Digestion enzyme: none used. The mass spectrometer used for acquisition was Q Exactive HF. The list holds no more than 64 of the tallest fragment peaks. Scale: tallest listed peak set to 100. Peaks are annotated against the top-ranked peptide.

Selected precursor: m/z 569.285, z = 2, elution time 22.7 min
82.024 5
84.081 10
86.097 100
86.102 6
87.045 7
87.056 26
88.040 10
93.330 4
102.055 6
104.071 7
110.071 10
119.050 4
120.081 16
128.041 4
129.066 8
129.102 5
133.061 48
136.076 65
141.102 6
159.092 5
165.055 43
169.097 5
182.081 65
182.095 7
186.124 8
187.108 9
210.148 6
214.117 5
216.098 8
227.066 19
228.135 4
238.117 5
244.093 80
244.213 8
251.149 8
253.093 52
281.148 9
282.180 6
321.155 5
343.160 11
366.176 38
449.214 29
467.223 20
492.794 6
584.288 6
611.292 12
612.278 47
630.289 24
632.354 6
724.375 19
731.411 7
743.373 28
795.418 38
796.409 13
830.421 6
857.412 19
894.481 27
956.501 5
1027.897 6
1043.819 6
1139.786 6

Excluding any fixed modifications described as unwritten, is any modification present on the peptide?
None.

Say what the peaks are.
y1 +Y 182.081
y2 +V 281.148
b2 +DH 253.093
b3 +L 366.176
b4 +T 467.223
b5 +Y 630.289
b6 +L 743.373
b7 +N 857.412
b4-H2O 449.214
b5-H2O 612.278
a1 88.040
int. NV-CO 186.124
int. NV 214.117
int. LN 228.135
int. HL 251.149
immonium L/I 86.097
immonium N 87.056
immonium H 110.071
immonium Y 136.076

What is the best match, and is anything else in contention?
1. DHLTYLNVY, probability 99%